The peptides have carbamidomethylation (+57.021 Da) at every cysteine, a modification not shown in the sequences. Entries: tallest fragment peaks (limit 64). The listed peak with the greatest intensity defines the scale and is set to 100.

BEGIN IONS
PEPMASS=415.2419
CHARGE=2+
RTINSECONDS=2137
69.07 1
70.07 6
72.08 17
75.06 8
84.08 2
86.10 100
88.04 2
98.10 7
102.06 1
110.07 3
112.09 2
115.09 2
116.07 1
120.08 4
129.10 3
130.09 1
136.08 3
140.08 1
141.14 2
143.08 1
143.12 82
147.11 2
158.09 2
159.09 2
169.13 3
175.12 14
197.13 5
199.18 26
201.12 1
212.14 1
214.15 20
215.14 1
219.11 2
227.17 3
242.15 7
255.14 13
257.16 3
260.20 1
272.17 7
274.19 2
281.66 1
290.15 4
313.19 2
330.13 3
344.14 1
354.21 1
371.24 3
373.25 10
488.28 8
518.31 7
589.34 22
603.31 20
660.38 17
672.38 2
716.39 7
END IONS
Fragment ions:
- y1 +R, 175.12
- y2 +V, 274.19
- y3 +V, 373.25
- y4 +D, 488.28
- y5 +D, 603.31
- y6 +L, 716.39
- b2 +LL, 227.17
- y1-NH3, 158.09
- y2-NH3, 257.16
- a2, 199.18
- int DDV, 330.13
- int LDD, 344.14
- immonium V, 72.08
- immonium L/I, 86.10
- immonium D, 88.04
- immonium R-NH3, 112.09
Best hit: LLDDVVR
ID confidence: 99%
Close rivals: none
Monoisotopic mass: 828.4705 Da
Precursor mass error: -1.5 ppm
Matched intensity: 47%
Cleavages seen: 6 of 6
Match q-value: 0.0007
Observed mass: 828.469 Da
Stretches of unproven order: none

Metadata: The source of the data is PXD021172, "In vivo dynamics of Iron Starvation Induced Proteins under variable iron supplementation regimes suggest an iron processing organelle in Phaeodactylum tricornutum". The material is from Phaeodactylum tricornutum. Experimental condition: material: cells. Cleavage enzyme: trypsin. Run on Q Exactive Plus.